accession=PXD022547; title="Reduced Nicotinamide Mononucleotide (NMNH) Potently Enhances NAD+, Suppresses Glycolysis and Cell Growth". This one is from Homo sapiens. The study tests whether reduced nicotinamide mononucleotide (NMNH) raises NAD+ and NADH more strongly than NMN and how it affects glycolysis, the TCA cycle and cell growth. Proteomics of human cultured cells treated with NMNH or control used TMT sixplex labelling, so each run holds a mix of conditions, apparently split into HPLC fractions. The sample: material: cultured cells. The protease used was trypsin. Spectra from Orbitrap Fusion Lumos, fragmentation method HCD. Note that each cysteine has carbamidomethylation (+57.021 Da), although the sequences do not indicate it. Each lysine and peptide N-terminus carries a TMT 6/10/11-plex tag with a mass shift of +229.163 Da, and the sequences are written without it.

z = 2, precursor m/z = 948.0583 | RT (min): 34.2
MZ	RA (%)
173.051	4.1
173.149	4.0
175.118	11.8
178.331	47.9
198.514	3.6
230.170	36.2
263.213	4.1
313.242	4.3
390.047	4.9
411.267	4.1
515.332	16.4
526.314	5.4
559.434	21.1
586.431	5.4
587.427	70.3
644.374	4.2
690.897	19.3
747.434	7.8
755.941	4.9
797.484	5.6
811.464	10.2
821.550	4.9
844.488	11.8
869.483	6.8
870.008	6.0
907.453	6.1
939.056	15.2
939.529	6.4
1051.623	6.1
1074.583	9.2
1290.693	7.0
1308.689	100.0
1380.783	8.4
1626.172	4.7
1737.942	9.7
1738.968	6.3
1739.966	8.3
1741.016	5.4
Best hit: KPHTESLELQVR (prob. 99%)
Modifications: only the fixed ones | Molecular formula: C78[13C]8H145N21[15N]2O24 | Monoisotopic mass: 1894.1042 Da | Share of listed intensity explained: 71% | Backbone bonds with an ion: 8 of 11 | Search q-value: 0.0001 | Taxon: Homo sapiens | Precursor neutral mass: 1894.102 Da
Peak labels: 175.118 [y1] | 515.332 [y4] | 644.374 [y5] | 844.488 [y7] | 1074.583 [y9] | 1308.689 [y11] | 587.427 [b1] | 821.550 [b3] | 1051.623 [b5] | 1380.783 [b8] | 690.897 [b8²⁺] | 747.434 [b9²⁺] | 811.464 [b10²⁺] | 1290.693 [y11-H2O] | 559.434 [a1] | 939.056 [precursor-H2O²⁺] | 939.529 [precursor-NH3²⁺] | 230.170 [cleaved tag]